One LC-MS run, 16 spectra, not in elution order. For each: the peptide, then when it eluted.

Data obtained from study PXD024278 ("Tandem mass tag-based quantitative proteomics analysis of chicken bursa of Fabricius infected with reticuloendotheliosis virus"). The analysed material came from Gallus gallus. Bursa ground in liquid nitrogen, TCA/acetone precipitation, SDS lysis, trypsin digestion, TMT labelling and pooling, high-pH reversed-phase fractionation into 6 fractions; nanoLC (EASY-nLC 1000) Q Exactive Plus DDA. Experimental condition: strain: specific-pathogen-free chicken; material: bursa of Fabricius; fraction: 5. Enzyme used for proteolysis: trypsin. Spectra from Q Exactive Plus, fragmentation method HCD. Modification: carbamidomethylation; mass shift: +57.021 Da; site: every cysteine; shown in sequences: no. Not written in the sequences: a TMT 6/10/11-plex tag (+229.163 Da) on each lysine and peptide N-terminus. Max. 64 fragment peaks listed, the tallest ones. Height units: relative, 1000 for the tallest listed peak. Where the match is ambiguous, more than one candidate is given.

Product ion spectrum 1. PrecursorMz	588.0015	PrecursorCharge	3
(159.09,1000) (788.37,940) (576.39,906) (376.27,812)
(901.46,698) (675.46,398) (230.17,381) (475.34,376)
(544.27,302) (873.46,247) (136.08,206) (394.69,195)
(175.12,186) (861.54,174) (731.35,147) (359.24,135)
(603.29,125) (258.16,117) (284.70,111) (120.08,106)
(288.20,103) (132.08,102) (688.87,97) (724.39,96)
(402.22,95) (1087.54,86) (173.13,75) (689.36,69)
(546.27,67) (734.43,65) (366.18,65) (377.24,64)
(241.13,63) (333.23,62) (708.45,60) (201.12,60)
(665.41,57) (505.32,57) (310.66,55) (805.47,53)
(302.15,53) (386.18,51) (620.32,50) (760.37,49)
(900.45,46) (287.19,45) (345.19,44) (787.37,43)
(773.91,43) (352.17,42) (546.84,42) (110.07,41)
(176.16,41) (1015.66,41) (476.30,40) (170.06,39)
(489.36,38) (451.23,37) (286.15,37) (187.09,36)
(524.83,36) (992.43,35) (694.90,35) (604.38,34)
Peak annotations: 376.27 y1, 475.34 y2, 576.39 y3, 675.46 y4, 861.54 y5, 287.19 b1, 402.22 b2, 546.27 b4, 603.29 b5, 731.35 b6, 788.37 b7, 901.46 b8, 1087.54 b9, 760.37 a7, 873.46 a8, 173.13 VT-CO internal, 201.12 VT internal, 258.16 WV-CO internal, 286.15 WV internal, 159.09 Imm-W, 230.17 whole tag
Best hit: GDSGGQGLWVTVK
Confidence in the match: high
Retention time: 25.9 min

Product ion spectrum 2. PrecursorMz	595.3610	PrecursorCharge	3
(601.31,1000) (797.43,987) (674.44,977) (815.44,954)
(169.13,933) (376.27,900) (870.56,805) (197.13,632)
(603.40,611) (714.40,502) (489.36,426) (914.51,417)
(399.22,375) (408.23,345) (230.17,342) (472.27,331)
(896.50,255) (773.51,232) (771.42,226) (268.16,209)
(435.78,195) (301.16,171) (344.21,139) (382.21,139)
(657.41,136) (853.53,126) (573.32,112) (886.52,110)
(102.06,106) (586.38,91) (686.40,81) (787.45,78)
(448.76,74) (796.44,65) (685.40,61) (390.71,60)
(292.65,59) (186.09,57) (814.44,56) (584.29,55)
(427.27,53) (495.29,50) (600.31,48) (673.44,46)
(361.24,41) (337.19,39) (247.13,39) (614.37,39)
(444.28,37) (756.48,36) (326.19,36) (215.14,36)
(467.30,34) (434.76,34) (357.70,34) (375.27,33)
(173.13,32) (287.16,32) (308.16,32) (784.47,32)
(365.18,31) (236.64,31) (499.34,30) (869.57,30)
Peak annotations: 376.27 y1, 489.36 y2, 603.40 y3, 674.44 y4, 773.51 y5, 870.56 y6, 435.78 y6^2+, 344.21 b1, 472.27 b2, 601.31 b3, 714.40 b4, 815.44 b5, 914.51 b6, 586.38 y3-NH3, 657.41 y4-NH3, 756.48 y5-NH3, 853.53 y6-NH3, 427.27 y6-NH3^2+, 584.29 b3-NH3, 797.43 b5-H2O, 896.50 b6-H2O, 444.28 a2, 573.32 a3, 686.40 a4, 787.45 a5, 886.52 a6, 169.13 VP-CO internal, 186.09 AN internal, 197.13 VP internal, 215.14 IT internal, 268.16 PVA internal, 382.21 PVAN internal, 495.29 PVANL internal, 102.06 Imm-E, 230.17 whole tag
Best hit: NQEITVPVANLK
Confidence in the match: high
Retention time: 26.2 min

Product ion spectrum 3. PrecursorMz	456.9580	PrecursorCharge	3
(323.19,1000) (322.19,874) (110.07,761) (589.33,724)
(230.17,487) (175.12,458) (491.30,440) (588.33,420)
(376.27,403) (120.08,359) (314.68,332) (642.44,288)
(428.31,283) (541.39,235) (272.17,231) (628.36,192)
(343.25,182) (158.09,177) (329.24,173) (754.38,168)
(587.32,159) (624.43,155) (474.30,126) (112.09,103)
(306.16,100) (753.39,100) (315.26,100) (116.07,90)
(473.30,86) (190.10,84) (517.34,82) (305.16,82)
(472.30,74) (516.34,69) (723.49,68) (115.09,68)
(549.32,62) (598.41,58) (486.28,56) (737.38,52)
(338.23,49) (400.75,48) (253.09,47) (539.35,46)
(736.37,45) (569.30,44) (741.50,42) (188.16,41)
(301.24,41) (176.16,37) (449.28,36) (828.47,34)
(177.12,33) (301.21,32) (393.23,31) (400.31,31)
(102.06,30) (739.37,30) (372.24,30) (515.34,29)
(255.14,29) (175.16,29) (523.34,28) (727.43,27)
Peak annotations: 376.27 y1, 491.30 y2, 628.36 y3, 314.68 y3^2+, 727.43 y4, 828.47 y5, 329.24 b1, 428.31 b2, 541.39 b3, 642.44 b4, 741.50 b5, 624.43 b4-H2O, 723.49 b5-H2O, 301.24 a1, 400.31 a2, 110.07 Imm-H, 230.17 whole tag
Best hit: VVITVHDK
Confidence in the match: high
Retention time: 17.7 min

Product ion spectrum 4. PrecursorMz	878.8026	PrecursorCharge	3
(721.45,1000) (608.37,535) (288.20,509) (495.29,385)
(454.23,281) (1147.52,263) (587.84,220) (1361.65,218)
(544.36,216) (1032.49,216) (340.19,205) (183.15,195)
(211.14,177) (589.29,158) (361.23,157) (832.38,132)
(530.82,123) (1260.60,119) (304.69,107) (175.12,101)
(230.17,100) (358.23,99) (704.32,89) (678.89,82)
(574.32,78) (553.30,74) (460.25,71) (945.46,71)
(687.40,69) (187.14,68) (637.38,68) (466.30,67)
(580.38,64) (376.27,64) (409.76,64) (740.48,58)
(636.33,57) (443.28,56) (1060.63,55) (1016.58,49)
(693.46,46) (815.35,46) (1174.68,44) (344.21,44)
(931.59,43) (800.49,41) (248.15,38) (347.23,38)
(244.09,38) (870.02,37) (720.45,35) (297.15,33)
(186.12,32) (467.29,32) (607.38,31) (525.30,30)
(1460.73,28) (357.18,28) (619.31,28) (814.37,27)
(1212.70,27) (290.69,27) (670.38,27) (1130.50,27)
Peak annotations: 175.12 y1, 288.20 y2, 460.25 y4, 589.29 y5, 704.32 y6, 832.38 y7, 945.46 y8, 1032.49 y9, 1147.52 y10, 1260.60 y11, 1361.65 y12, 1460.73 y13, 358.23 b1, 495.29 b2, 248.15 b2^2+, 608.37 b3, 304.69 b3^2+, 721.45 b4, 361.23 b4^2+, 409.76 b5^2+, 931.59 b6, 466.30 b6^2+, 1060.63 b7, 530.82 b7^2+, 1174.68 b8, 587.84 b8^2+, 637.38 b9^2+, 814.37 y7-H2O, 815.35 y7-NH3, 1130.50 y10-NH3, 800.49 b5-H2O, 678.89 b10-H2O^2+, 467.29 a2, 580.38 a3, 693.46 a4, 183.15 IP-CO internal, 211.14 IP internal, 244.09 EN internal, 340.19 PLE internal, 357.18 LEN internal, 454.23 PLEN internal, 553.30 PLENV internal, 230.17 whole tag
Best hit: QHIIPLENVTIDSIQDEGDLR
Confidence in the match: high
Probably mixed in: NVMILTNPVPAK [z=2] - 376.27 y1, 443.28 b2, 544.36 y3, 574.32 b3, 687.40 b4, 740.48 y5
Retention time: 28.2 min

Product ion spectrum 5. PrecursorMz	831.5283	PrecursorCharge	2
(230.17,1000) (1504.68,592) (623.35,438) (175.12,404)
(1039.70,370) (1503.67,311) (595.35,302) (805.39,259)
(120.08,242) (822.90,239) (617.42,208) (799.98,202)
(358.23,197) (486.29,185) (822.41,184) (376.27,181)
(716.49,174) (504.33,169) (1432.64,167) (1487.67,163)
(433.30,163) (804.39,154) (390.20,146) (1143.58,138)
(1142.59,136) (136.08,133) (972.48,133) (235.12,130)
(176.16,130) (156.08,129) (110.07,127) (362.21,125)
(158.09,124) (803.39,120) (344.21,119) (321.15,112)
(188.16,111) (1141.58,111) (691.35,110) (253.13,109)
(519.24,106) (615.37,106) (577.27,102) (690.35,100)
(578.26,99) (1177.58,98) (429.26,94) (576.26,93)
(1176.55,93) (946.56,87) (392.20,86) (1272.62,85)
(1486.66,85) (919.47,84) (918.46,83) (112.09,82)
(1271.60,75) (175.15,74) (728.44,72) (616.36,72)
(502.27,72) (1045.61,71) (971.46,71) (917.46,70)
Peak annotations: 376.27 y1, 433.30 y2, 504.33 y3, 617.42 y4, 716.49 y5, 1039.70 y8, 358.23 b1, 429.26 b2, 486.29 b3, 623.35 b4, 946.56 b7, 595.35 a4, 110.07 Imm-H, 230.17 whole tag
Best hit: QAGHPLIVLAGK
Confidence in the match: high
Retention time: 22.4 min

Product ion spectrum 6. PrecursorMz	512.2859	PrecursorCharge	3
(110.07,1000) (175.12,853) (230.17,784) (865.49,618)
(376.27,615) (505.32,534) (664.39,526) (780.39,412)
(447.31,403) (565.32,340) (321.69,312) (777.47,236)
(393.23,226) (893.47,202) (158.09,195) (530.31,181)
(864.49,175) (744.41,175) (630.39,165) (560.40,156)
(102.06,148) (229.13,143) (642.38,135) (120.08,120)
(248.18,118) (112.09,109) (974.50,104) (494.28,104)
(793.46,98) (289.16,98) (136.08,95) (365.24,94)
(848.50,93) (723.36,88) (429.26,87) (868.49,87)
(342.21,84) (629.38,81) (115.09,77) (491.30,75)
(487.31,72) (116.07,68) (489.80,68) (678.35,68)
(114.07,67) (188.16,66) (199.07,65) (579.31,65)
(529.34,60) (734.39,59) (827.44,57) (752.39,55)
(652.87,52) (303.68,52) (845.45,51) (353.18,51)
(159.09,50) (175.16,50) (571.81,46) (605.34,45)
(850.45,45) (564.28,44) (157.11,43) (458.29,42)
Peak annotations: 376.27 y1, 505.32 y2, 642.38 y3, 321.69 y3^2+, 571.81 y8^2+, 393.23 b1, 579.31 b2, 723.36 b4, 780.39 b5, 893.47 b6, 487.31 y2-H2O, 365.24 a1, 752.39 a5, 102.06 Imm-E, 110.07 Imm-H, 136.08 Imm-Y, 159.09 Imm-W, 230.17 whole tag
Best hit: YWGSGLHEK
Confidence in the match: high
Retention time: 17.4 min

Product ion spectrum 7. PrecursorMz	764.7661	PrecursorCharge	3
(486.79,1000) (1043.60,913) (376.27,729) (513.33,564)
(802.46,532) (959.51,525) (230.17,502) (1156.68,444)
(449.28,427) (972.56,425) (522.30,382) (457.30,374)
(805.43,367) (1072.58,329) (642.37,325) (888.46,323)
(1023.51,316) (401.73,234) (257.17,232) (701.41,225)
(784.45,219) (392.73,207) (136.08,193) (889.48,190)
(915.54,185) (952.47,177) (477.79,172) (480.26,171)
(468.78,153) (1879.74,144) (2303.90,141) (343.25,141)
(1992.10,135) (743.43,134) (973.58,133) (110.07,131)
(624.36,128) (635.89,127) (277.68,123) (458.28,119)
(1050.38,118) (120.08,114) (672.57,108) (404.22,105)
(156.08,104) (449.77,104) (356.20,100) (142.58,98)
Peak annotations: 376.27 y1, 513.33 y2, 257.17 y2^2+, 642.37 y3, 805.43 y4, 952.47 y5, 1023.51 y6, 343.25 b1, 457.30 b2, 701.41 b4, 802.46 b5, 915.54 b6, 972.56 b7, 1043.60 b8, 1156.68 b9, 624.36 y3-H2O, 959.51 y6-CH4SO, 784.45 b5-H2O, 743.43 p-CH4SO^3+, 110.07 Imm-H, 120.08 Imm-F, 136.08 Imm-Y, 230.17 whole tag
Best hit: LNPFTLGAIIAM(+15.99)YEHK
Confidence in the match: high
Retention time: 36.8 min

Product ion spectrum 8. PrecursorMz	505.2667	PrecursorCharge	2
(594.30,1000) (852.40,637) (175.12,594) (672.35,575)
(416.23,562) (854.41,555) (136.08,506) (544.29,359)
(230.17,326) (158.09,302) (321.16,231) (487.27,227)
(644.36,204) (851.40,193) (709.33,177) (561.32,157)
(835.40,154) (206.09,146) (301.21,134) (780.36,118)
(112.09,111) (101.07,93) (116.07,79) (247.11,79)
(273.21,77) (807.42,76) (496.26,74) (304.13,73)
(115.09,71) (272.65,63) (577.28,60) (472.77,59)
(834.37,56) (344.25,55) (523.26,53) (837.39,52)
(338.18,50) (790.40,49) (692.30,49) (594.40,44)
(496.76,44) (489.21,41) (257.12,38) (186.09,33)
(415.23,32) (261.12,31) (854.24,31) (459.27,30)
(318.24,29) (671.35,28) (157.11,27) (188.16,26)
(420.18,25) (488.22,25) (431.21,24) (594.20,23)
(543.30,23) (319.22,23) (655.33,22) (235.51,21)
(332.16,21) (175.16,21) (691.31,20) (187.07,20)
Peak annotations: 175.12 y1, 338.18 y2, 523.26 y4, 594.30 y5, 709.33 y6, 301.21 b1, 416.23 b2, 487.27 b3, 544.29 b4, 672.35 b5, 157.11 y1-H2O, 158.09 y1-NH3, 321.16 y2-NH3, 577.28 y5-NH3, 691.31 y6-H2O, 692.30 y6-NH3, 655.33 b5-NH3, 273.21 a1, 459.27 a3, 644.36 a5, 496.26 p-H2O^2+, 496.76 p-NH3^2+, 186.09 GQ internal, 187.07 DA internal, 257.12 AGQ internal, 101.07 Imm-Q, 112.09 Imm-R-NH3, 136.08 Imm-Y, 230.17 whole tag
Best hit: ADAGQYR
Confidence in the match: high
Retention time: 8.3 min

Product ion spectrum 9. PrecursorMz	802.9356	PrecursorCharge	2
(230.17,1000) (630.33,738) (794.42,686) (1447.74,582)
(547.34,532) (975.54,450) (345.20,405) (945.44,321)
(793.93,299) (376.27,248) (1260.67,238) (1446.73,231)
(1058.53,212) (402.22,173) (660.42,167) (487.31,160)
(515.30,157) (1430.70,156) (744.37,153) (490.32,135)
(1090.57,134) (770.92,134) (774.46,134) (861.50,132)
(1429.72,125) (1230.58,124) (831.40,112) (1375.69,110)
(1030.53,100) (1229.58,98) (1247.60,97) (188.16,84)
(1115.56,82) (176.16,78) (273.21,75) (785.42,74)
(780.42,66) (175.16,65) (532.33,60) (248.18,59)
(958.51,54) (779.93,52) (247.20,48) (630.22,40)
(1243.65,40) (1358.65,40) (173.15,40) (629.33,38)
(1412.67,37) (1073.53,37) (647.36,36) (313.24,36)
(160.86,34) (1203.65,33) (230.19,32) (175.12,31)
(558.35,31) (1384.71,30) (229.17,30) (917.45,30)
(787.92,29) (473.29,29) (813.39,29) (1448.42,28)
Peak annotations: 376.27 y1, 490.32 y2, 547.34 y3, 660.42 y4, 774.46 y5, 861.50 y6, 975.54 y7, 1090.57 y8, 1203.65 y9, 1260.67 y10, 345.20 b1, 402.22 b2, 515.30 b3, 630.33 b4, 744.37 b5, 831.40 b6, 945.44 b7, 1058.53 b8, 1115.56 b9, 1229.58 b10, 473.29 y2-NH3, 958.51 y7-NH3, 1073.53 y8-NH3, 1243.65 y10-NH3, 813.39 b6-H2O, 487.31 a3, 917.45 a7, 793.93 p-H2O^2+, 794.42 p-NH3^2+, 230.17 whole tag, 1230.58 b10 iso1
Best hit: DGLDNSNIGNK
Confidence in the match: high
Retention time: 15.7 min

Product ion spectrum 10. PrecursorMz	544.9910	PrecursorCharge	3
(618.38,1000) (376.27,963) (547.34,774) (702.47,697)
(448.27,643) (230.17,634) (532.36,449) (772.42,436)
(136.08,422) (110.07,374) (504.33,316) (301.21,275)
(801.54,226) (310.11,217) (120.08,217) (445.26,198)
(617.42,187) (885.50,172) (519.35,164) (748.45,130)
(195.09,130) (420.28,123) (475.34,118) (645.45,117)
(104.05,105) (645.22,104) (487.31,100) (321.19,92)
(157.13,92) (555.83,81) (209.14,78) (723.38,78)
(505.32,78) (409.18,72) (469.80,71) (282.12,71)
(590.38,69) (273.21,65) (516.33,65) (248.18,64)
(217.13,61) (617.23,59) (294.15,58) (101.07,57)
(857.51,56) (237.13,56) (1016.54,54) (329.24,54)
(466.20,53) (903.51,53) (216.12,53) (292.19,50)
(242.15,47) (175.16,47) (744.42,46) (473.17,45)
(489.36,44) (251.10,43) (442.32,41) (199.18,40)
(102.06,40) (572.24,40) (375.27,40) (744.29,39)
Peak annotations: 376.27 y1, 504.33 y2, 617.42 y3, 748.45 y4, 445.26 b2, 772.42 b5, 885.50 b6, 1016.54 b7, 487.31 y2-NH3, 516.33 a3, 744.42 a5, 857.51 a6, 101.07 Imm-Q, 104.05 Imm-M, 230.17 whole tag
Best hit: SQVPMIMLQK
Confidence in the match: high
Retention time: 28.6 min

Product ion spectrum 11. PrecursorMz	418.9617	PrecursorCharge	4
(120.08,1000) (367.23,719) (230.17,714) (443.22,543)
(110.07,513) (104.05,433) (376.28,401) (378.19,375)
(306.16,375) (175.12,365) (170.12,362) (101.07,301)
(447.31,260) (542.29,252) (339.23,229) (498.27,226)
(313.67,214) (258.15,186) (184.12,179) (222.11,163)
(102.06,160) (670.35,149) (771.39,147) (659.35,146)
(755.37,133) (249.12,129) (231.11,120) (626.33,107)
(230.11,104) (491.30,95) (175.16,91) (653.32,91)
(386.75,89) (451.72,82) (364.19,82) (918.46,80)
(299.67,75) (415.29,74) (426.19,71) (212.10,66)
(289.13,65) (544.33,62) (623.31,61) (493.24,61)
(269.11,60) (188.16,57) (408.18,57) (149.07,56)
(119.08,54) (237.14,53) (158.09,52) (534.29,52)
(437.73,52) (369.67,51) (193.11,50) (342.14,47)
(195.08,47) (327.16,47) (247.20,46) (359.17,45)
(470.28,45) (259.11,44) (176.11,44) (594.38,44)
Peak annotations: 175.12 y1, 306.16 y2, 443.22 y3, 222.11 y3^2+, 542.29 y4, 670.35 y5, 771.39 y6, 918.46 y7, 367.23 b1, 184.12 b1^2+, 498.27 b2, 626.33 b3, 313.67 b3^2+, 755.37 b4, 378.19 b4^2+, 451.72 b5^2+, 158.09 y1-NH3, 289.13 y2-NH3, 426.19 y3-NH3, 653.32 y5-NH3, 327.16 y5-NH3^2+, 369.67 b4-NH3^2+, 493.24 b6-H2O^2+, 339.23 a1, 470.28 a2, 212.10 TQ-H2O internal, 230.11 TQ internal, 231.11 FT-H2O internal, 237.14 VH internal, 249.12 FT internal, 269.11 HM internal, 101.07 Imm-Q, 102.06 Imm-E, 104.05 Imm-M, 110.07 Imm-H, 120.08 Imm-F, 230.17 whole tag
Best hit: HMQEFTQVHMR
Confidence in the match: high
Retention time: 13.8 min

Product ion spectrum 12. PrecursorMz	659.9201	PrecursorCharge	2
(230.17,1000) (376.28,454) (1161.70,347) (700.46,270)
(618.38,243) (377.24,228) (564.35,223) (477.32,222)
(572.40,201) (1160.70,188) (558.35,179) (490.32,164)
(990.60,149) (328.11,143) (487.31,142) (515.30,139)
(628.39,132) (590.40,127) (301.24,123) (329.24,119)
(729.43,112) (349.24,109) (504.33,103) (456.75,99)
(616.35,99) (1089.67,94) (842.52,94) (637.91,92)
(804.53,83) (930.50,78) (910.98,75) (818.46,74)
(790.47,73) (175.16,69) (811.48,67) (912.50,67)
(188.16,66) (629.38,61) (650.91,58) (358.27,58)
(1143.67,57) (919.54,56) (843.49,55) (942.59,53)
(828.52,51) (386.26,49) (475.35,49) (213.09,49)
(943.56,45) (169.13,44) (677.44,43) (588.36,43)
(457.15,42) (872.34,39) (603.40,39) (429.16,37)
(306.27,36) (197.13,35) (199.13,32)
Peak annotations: 376.28 y1, 477.32 y2, 590.40 y3, 804.53 y5, 990.60 y7, 329.24 b1, 386.26 b2, 515.30 b3, 616.35 b4, 729.43 b5, 842.52 b6, 943.56 b7, 572.40 y3-H2O, 301.24 a1, 358.27 a2, 487.31 a3, 650.91 p-H2O^2+, 230.17 whole tag
Best hit: VGETLLTK
Confidence in the match: high
Retention time: 23.7 min

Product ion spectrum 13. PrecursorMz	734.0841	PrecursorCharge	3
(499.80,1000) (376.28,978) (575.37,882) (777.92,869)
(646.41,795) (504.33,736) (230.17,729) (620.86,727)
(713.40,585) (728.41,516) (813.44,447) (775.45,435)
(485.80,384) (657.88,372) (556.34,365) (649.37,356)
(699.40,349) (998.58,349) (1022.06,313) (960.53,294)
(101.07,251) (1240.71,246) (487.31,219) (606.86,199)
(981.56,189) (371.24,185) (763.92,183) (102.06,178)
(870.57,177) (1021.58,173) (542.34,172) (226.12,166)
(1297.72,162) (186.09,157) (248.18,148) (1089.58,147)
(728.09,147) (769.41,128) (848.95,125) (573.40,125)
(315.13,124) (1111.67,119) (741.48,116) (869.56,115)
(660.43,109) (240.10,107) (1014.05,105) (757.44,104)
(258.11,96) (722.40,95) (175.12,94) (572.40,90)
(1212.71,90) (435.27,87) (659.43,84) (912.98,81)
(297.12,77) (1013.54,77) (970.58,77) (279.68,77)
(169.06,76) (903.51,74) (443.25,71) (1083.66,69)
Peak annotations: 376.28 y1, 504.33 y2, 575.37 y3, 646.41 y4, 775.45 y5, 903.51 y6, 960.53 y7, 1089.58 y8, 741.48 b4, 371.24 b4^2+, 435.27 b5^2+, 998.58 b6, 499.80 b6^2+, 1111.67 b7, 556.34 b7^2+, 1240.71 b8, 620.86 b8^2+, 1297.72 b9, 649.37 b9^2+, 713.40 b10^2+, 777.92 b11^2+, 813.44 b12^2+, 848.95 b13^2+, 912.98 b14^2+, 487.31 y2-NH3, 279.68 y3-NH3^2+, 757.44 y5-H2O, 443.25 y6-H2O^2+, 981.56 b6-NH3, 769.41 b11-NH3^2+, 970.58 a6, 1212.71 a8, 728.09 p-H2O^3+, 728.41 p-NH3^3+, 186.09 GQ internal, 240.10 EQ-H2O internal, 258.11 EQ internal, 297.12 EGQ-H2O internal, 315.13 EGQ internal, 101.07 Imm-Q, 102.06 Imm-E, 230.17 whole tag
Best hit: LRLEQEIEGQEAAQK
Confidence in the match: high
Retention time: 20.6 min

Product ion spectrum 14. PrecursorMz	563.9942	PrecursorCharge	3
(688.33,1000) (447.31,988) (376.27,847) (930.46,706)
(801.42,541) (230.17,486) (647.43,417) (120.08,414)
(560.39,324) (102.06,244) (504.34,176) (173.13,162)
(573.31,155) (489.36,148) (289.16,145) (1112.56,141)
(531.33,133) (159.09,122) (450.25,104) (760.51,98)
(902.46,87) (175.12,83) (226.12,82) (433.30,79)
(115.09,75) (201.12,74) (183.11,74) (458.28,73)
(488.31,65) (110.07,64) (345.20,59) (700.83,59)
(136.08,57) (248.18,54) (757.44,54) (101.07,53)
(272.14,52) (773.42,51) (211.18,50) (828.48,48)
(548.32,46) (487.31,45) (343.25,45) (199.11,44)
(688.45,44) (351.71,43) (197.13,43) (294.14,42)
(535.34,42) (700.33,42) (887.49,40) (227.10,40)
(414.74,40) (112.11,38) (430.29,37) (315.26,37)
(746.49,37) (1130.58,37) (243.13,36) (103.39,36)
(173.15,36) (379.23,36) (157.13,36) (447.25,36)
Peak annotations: 376.27 y1, 447.31 y2, 560.39 y3, 647.43 y4, 760.51 y5, 345.20 b1, 458.28 b2, 573.31 b3, 688.33 b4, 801.42 b5, 930.46 b6, 1130.58 b8, 1112.56 b8-H2O, 430.29 a2, 773.42 a5, 902.46 a6, 173.13 LS-CO internal, 183.11 LS-H2O internal, 201.12 LS internal, 243.13 LE internal, 102.06 Imm-E, 230.17 whole tag
Best hit: DIDDLELSLAK
Confidence in the match: high
Retention time: 30.1 min

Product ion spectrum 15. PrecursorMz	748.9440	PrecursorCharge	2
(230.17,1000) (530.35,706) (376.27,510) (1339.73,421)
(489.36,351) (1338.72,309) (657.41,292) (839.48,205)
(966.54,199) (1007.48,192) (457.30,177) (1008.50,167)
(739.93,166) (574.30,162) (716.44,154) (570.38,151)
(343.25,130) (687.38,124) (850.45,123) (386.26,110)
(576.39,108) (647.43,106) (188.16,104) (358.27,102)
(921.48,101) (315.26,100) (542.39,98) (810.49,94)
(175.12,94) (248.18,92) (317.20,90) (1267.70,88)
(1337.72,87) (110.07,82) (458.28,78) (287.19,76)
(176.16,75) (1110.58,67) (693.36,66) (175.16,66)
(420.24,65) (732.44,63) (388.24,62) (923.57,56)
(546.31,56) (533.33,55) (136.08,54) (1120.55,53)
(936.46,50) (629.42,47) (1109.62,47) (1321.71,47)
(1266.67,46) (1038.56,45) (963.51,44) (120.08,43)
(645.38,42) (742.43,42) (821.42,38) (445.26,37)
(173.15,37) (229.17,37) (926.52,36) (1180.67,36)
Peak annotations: 376.27 y1, 489.36 y2, 576.39 y3, 647.43 y4, 810.49 y5, 923.57 y6, 1180.67 y9, 317.20 b1, 388.24 b2, 445.26 b3, 574.30 b4, 687.38 b5, 850.45 b6, 921.48 b7, 358.27 y1-H2O, 629.42 y4-H2O, 546.31 a4, 739.93 p-H2O^2+, 136.08 Imm-Y, 230.17 whole tag
Best hit: SAGELYASLK
Confidence in the match: fairly high
Retention time: 23.9 min

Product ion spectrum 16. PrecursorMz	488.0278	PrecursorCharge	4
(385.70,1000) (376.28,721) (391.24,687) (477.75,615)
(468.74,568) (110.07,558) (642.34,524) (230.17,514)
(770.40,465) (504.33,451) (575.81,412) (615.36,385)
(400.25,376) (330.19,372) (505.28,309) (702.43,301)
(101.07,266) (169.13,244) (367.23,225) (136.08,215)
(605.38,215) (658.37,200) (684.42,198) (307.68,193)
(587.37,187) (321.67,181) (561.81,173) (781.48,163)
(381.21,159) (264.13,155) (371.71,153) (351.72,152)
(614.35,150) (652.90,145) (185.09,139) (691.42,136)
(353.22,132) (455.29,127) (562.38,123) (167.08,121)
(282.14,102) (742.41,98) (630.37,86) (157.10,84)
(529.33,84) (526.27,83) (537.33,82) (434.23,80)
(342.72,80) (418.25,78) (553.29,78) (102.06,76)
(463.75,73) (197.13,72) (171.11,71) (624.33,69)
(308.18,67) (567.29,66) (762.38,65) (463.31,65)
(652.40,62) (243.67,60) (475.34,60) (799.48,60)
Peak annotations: 376.28 y1, 504.33 y2, 605.38 y3, 702.43 y4, 351.72 y4^2+, 799.48 y5, 400.25 y5^2+, 418.25 b2, 505.28 b3, 642.34 b4, 321.67 b4^2+, 770.40 b5, 385.70 b5^2+, 434.23 b6^2+, 477.75 b7^2+, 526.27 b8^2+, 575.81 b9^2+, 624.33 b10^2+, 587.37 y3-H2O, 684.42 y4-H2O, 342.72 y4-H2O^2+, 781.48 y5-H2O, 391.24 y5-H2O^2+, 468.74 b7-H2O^2+, 567.29 b9-NH3^2+, 614.35 a4, 742.41 a5, 157.10 PS-CO internal, 167.08 PS-H2O internal, 169.13 PV-CO internal, 185.09 PS internal, 197.13 PV internal, 264.13 PSP-H2O internal, 282.14 PSP internal, 381.21 PSPV internal, 101.07 Imm-Q, 110.07 Imm-H, 230.17 whole tag
Best hit: STSHQPSPVPPTQK
Confidence in the match: high
Retention time: 12.0 min